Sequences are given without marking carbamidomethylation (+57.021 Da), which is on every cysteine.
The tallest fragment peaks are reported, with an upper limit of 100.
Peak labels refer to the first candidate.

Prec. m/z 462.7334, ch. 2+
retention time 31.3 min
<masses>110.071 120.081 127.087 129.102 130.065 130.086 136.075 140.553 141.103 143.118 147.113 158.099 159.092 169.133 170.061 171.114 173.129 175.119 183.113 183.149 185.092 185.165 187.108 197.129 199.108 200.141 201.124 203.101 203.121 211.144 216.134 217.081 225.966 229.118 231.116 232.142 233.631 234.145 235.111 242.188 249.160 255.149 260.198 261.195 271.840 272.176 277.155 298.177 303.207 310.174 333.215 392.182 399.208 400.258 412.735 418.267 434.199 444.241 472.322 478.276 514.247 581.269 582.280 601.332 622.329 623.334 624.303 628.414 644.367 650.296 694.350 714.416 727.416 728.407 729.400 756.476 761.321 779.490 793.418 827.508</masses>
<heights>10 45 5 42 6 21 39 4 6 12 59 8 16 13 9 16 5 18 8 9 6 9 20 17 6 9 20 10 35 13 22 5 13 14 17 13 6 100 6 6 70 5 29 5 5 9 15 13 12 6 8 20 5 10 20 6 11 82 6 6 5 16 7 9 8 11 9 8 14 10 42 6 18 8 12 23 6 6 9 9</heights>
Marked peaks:
175.119,y1
232.142,y2
434.199,y4
581.269,y5
694.350,y6
793.418,y7
231.116,b2
203.121,a2
120.081,imm(F)
Candidate sequences:
1) MVLFSDGR - 0.99
Elemental formula: C40H65N11O12S | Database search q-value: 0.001 | Observed mass: 923.452 Da

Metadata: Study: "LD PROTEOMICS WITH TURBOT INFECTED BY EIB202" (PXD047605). This sample is of Scophthalmus maximus origin. Sample conditions: material: liver lipid droplets; time: 48 hours post-injection; treatment: PBS injection (control). Digest: trypsin. The fragmentation method was HCD, and the measurements were made on Q Exactive HF.